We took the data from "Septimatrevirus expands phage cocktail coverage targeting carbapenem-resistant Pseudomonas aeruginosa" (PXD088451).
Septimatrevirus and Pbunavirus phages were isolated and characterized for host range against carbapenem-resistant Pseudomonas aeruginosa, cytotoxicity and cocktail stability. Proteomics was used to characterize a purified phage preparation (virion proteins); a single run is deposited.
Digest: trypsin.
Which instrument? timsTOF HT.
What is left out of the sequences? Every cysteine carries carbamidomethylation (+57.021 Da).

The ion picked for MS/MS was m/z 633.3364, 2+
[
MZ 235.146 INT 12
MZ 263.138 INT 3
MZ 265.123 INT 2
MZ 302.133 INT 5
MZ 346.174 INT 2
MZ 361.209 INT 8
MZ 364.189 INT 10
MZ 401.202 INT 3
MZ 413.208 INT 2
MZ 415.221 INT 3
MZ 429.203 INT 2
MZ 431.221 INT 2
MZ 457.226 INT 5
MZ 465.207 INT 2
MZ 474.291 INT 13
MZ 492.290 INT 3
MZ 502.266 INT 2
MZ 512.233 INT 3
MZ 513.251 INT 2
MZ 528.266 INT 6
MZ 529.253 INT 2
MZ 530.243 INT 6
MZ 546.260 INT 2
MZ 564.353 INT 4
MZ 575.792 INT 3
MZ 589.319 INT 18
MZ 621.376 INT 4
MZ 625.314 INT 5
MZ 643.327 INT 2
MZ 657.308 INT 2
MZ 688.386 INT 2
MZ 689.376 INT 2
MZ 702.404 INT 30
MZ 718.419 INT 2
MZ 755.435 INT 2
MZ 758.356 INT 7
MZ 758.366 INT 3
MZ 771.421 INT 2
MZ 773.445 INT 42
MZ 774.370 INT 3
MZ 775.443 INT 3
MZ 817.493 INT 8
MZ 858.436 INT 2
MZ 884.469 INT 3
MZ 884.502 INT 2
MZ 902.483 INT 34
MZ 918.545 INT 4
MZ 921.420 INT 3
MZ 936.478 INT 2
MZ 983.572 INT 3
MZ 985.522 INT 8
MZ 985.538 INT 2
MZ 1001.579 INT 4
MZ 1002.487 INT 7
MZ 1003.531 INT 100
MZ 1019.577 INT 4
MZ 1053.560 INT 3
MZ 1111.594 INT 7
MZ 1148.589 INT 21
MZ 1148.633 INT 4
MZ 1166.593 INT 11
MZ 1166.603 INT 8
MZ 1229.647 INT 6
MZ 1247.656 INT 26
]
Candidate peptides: {"VYTEALDIDVK": "confident"}
Mods: none | Molecular formula: C57H92N12O20 | Monoisotopic mass: 1264.6551 Da | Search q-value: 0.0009 | Residues the ladder does not order: D9-K11
Interpreted peaks: a2 (235.146) | b2 (263.138) | int. TEA (302.133) | b3-H2O (346.174) | y3 (361.209) | b3 (364.189) | int. TEAL (415.221) | int. LDID (457.226) | y4 (474.291) | y9++ (502.266) | b5-H2O (546.260) | y5 (589.319) | y6 (702.404) | y7-H2O (755.435) | y7 (773.445) | b7-H2O (774.370) | y8-H2O (884.469) | y8 (902.483) | y9-H2O (985.522) | b9-H2O (1002.487) | y9 (1003.531) | y10-H2O (1148.589) | y10 (1166.593)